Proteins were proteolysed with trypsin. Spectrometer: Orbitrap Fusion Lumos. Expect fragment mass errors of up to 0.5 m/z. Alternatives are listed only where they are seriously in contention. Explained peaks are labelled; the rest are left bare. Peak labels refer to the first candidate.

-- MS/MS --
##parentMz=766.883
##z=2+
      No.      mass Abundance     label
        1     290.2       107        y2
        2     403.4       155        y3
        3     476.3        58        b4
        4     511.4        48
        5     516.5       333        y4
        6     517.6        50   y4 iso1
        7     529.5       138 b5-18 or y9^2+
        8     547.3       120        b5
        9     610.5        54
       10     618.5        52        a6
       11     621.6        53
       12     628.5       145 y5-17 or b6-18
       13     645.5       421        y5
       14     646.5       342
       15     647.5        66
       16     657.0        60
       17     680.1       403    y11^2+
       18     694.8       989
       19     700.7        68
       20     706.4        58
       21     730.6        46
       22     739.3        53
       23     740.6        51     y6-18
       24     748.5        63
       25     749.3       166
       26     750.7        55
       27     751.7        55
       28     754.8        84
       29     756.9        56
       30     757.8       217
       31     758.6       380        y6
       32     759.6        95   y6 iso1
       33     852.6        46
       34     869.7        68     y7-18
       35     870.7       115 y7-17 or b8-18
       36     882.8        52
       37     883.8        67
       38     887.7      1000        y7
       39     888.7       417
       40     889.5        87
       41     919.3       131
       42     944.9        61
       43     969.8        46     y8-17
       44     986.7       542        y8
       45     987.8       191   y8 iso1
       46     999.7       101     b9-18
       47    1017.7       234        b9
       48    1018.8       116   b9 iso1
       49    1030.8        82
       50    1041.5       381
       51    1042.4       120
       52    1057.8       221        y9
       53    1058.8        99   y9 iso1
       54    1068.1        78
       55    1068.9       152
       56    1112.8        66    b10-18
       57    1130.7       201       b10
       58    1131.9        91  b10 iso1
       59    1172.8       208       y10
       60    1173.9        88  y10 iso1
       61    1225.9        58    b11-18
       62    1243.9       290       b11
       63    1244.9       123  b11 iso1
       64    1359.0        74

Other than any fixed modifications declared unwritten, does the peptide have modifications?
No, none.

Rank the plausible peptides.
SSWDAVELEILDR
Certainty: 99%
Runners-up: -

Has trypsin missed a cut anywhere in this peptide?
It has none.